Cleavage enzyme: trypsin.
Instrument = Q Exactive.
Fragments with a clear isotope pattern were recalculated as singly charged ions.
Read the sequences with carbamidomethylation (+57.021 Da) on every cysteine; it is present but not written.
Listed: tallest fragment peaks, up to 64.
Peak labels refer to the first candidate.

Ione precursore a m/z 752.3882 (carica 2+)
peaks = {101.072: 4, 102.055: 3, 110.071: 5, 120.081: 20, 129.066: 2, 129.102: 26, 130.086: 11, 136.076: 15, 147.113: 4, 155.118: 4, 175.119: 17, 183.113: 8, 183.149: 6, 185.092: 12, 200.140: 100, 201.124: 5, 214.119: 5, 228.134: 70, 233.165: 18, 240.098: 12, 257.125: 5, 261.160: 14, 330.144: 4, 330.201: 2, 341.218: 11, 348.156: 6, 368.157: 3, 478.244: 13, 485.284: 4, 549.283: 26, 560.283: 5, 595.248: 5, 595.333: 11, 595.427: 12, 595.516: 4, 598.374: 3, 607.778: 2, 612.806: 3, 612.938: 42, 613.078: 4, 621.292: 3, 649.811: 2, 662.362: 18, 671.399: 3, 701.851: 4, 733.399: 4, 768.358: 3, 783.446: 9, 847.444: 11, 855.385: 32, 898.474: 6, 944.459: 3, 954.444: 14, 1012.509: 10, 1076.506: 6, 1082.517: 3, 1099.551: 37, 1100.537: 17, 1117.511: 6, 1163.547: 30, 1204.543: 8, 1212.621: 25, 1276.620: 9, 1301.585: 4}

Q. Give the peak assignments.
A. y1 = 175.119, y4 = 478.244, y5 = 549.283, y6 = 662.362, y7 = 733.399, y8 = 847.444, y10 = 1076.506, y11 = 1163.547, y12 = 1276.620, b2 = 228.134, b3 = 341.218, y5-CH4SO = 485.284, y8-CH4SO = 783.446, y9-CH4SO = 898.474, y9-H2O = 944.459, y11-CH4SO = 1099.551, a2 = 200.140

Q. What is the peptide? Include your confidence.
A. NIISNDNAIAGM[Oxidation]VR 0.90

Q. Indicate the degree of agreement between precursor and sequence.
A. That is an error of +7.1 ppm, since the calculated m/z is 752.3828.

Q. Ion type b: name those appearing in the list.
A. b2 and b3.

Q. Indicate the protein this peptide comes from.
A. TRAF3-interacting protein 1 C-terminal domain-containing protein (Tb10.70.7880, Q38CJ3), residues 562 to 575.